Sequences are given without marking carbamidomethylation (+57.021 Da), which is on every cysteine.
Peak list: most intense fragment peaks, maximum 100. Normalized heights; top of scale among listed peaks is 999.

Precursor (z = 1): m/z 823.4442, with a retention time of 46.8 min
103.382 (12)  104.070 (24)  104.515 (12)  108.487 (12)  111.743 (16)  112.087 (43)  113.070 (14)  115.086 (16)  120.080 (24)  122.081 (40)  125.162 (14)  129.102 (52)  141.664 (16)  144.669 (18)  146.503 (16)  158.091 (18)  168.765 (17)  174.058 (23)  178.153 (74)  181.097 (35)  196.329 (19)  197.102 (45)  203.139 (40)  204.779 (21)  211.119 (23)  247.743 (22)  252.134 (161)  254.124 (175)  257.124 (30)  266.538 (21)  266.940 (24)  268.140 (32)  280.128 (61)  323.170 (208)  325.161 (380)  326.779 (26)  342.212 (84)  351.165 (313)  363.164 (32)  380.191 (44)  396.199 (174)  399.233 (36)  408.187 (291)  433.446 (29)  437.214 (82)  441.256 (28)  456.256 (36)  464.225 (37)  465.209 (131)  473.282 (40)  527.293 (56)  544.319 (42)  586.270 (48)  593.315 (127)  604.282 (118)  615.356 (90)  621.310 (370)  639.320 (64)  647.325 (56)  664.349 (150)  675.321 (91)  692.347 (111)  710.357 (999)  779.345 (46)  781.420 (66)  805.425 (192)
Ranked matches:
- [-17.0265]-QPAAGGRAL 99%
Modifications: cyclisation to pyroglutamate on the N-terminus | Monoisotopic mass: 822.4348 Da | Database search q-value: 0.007 | Source protein: POLG alternative reading frame (POLGARF, A0A3B3IS91) | Measured neutral mass: 822.437 Da
What each peak is: 112.087 imm R-NH3, 181.097 a2, 203.139 y2, 252.134 a3, 257.124 int AAGG, 280.128 b3, 323.170 a4, 351.165 b4, 380.191 a5, 399.233 y4-NH3, 408.187 b5, 437.214 a6, 456.256 y5-NH3, 465.209 b6, 473.282 y5, 527.293 y6-NH3, 544.319 y6, 593.315 a7, 604.282 b7-NH3, 615.356 y7, 621.310 b7, 664.349 a8, 675.321 b8-NH3, 692.347 b8, 805.425 precursor-H2O

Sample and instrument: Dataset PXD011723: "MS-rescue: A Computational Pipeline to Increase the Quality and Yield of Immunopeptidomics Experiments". The sample was sourced from Homo sapiens. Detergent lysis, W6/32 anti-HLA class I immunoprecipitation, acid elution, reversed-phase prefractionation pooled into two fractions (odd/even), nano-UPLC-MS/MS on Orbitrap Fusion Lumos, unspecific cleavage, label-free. Sample details: strain: Jurkat; material: cells; health: T-cell acute lymphoblastic leukemia; treatment: lysis with sodium deoxycholate; dose: 0.25% (w/v); extract: HLA class I immunoprecipitation (W6/32); fraction: pooled odd fractions. Data were acquired on peptides that had not been treated with a protease. Recorded on Orbitrap Fusion Lumos.